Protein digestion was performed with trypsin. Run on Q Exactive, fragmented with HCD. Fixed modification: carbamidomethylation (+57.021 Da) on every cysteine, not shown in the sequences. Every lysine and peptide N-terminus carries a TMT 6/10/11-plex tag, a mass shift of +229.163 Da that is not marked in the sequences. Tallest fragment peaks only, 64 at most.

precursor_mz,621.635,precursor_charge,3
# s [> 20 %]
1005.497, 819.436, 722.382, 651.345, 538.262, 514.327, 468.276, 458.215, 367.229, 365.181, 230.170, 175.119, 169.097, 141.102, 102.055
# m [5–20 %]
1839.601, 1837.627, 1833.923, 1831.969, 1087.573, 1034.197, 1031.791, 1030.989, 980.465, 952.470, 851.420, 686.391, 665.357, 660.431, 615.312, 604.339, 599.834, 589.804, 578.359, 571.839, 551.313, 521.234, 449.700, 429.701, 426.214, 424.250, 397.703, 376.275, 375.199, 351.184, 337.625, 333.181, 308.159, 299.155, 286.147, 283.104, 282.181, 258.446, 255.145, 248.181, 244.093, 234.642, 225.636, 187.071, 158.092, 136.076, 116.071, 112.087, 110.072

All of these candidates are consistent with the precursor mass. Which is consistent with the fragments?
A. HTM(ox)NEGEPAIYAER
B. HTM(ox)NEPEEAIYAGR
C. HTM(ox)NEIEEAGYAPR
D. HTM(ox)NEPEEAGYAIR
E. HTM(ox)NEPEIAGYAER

Final answer: A, HTM(ox)NEGEPAIYAER. The matched b and y ions number 15 for A, 9 for B, 9 for C, 9 for D and 11 for E.

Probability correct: 0.99
Peak annotations: y1 = 175.119 | y3 = 375.199 | y4 = 538.262 | y5 = 651.345 | y6 = 722.382 | y7 = 819.436 | y9 = 1005.497 | b1 = 367.229 | b2 = 468.276 | b2++ = 234.642 | b3 = 615.312 | b3++ = 308.159 | b4++ = 365.181 | b5++ = 429.701 | b6++ = 458.215 | y1-NH3 = 158.092 | y4-NH3 = 521.234 | b2-H2O++ = 225.636 | b3-CH4SO = 551.313 | b3-H2O++ = 299.155 | b4-CH4SO = 665.357 | b6-CH4SO = 851.420 | b6-NH3++ = 449.700 | b7-CH4SO = 980.465 | internal-PA-CO = 141.102 | internal-PA = 169.097 | internal-EG = 187.071 | internal-NE = 244.093 | internal-PAI = 282.181 | imm E = 102.055 | imm H = 110.072 | imm R-NH3 = 112.087 | imm Y = 136.076 | whole tag = 230.170